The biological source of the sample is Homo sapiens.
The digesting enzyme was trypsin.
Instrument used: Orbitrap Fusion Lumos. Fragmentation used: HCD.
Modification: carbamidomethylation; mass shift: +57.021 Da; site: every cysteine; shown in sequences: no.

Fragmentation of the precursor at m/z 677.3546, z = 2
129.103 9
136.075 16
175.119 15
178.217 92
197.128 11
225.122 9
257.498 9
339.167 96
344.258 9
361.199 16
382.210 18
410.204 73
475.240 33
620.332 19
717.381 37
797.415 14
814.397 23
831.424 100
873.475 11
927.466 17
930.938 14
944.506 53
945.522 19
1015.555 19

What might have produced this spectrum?
(pyro)-QLNALNK(gg)NWR (near certain, 99%)

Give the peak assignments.
m/z 175.119: y1
m/z 197.128: a2
m/z 225.122: b2
m/z 339.167: b3
m/z 361.199: y2
m/z 382.210: a4
m/z 410.204: b4
m/z 475.240: y3
m/z 717.381: y4
m/z 814.397: y5-NH3
m/z 831.424: y5
m/z 944.506: y6
m/z 1015.555: y7